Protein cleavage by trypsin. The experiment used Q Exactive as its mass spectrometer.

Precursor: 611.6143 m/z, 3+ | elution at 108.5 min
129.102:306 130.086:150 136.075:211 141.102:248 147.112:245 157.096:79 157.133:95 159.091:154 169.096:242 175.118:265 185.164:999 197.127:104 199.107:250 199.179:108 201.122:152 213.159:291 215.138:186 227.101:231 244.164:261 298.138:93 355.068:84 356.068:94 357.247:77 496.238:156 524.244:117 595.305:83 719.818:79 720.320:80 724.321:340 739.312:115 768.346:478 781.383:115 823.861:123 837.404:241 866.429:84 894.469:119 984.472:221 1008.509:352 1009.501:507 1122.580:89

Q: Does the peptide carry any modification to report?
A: None to report.

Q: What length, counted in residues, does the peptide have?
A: Its length is 16 residues.

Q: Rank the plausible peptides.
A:
1. APEPMGEHFIAESFDR: 0.99

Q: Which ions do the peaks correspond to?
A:
768.346: y13²⁺
724.321: y6
175.118: y1
141.102: a2
169.096: b2
837.404: y7
984.472: y8
823.861: y14-H2O²⁺
524.244: y4
298.138: b3
720.320: y12²⁺+i
719.818: y12²⁺